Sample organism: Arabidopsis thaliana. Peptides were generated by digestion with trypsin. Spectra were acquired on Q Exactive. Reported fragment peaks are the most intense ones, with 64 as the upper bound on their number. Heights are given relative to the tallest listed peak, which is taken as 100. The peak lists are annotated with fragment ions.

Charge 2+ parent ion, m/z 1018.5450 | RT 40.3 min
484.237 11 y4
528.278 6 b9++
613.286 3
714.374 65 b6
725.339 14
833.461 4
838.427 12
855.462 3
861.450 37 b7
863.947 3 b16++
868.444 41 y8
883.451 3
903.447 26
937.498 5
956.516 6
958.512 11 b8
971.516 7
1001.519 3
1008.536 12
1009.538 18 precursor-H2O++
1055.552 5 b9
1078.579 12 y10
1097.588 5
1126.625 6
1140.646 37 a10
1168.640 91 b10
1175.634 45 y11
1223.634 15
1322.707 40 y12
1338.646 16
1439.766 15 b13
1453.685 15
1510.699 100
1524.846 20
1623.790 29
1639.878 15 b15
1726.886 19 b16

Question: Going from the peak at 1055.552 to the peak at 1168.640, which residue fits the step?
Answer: Between the peaks lies a gap of 113.088, matching leucine or isoleucine (L/I), for which the residue mass is 113.084.

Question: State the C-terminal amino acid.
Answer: That is lysine (K).

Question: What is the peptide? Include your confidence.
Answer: SRLEIDFPPLPSSISSYK
ID confidence: 99%